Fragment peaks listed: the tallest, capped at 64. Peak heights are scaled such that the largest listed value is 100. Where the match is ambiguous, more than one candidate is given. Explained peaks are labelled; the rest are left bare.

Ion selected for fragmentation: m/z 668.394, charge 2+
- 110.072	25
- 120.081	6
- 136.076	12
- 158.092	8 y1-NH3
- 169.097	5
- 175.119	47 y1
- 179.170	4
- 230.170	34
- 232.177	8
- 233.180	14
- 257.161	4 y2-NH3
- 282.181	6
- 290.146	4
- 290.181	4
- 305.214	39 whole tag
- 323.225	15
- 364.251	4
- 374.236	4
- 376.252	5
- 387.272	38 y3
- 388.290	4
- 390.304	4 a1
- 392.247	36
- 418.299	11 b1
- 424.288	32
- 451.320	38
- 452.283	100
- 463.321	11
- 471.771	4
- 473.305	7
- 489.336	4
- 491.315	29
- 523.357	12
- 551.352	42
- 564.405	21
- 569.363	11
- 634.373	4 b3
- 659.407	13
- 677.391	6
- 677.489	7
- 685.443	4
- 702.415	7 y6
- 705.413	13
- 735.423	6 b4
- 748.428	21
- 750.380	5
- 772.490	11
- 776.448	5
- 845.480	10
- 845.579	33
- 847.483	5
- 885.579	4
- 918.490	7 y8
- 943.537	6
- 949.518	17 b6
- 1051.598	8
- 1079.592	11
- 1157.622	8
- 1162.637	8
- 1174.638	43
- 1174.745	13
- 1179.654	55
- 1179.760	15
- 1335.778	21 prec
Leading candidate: (+304.21)-LSETVDLVR (confidence 0.90)
Modified residues: a TMTpro tag on the N-terminus
Elemental formula: C52[13C]7H103N13[15N]2O19
Theoretical neutral mass: 1334.7730 Da
Share of listed intensity explained: 21%
Bond coverage: 5 of 8
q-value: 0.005
Organism: Homo sapiens

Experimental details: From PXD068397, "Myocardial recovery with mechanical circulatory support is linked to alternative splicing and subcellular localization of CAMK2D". The sample analysed here came from Homo sapiens. The peptides result from digestion with trypsin. The data come from Q Exactive HF-X. Where isotope peaks gave a fragment's charge, it was converted to its singly charged m/z.